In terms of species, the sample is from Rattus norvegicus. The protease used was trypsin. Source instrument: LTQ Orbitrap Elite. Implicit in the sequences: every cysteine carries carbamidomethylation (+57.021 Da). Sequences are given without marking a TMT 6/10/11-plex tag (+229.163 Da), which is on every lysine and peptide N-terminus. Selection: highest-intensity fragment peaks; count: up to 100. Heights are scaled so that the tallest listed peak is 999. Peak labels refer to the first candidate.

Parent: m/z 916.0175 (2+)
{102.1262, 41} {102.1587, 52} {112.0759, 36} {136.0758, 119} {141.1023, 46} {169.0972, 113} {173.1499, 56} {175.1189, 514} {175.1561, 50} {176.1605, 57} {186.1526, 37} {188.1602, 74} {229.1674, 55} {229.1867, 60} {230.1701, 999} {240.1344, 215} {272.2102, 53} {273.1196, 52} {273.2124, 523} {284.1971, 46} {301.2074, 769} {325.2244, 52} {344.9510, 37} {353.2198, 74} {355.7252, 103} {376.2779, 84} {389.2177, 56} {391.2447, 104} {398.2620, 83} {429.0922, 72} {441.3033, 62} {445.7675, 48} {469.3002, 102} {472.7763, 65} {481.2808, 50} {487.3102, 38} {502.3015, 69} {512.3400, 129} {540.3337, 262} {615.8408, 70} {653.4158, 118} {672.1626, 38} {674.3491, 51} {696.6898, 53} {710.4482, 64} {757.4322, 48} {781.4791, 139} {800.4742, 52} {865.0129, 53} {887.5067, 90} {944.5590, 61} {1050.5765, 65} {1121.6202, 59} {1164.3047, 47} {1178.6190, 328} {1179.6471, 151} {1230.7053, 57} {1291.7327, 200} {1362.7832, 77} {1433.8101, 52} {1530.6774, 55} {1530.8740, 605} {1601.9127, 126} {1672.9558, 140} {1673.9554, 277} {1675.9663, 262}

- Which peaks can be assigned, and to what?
  - 175.1189: y1
- 389.2177: y3
- 502.3015: y4
- 800.4742: y7
- 887.5067: y8
- 1050.5765: y9
- 1121.6202: y10
- 1178.6190: y11
- 1291.7327: y12
- 1433.8101: y14
- 301.2074: b1
- 398.2620: b2
- 469.3002: b3
- 540.3337: b4
- 653.4158: b5
- 710.4482: b6
- 781.4791: b7
- 944.5590: b8
- 273.1196: y2-NH3
- 273.2124: a1
- 441.3033: a3
- 512.3400: a4
- 141.1023: internal PA-CO
- 169.0972: internal PA
- 240.1344: internal PAA
- 284.1971: internal AVL
- 353.2198: internal PAAI
- 481.2808: internal PAAIGA
- 136.0758: immonium Y
- 230.1701: intact tag

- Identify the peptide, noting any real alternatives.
  APAAIGAYSQAVLVDR
Confidence: 99%

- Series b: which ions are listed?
  b1, b2, b3, b4, b5, b6, b7 and b8.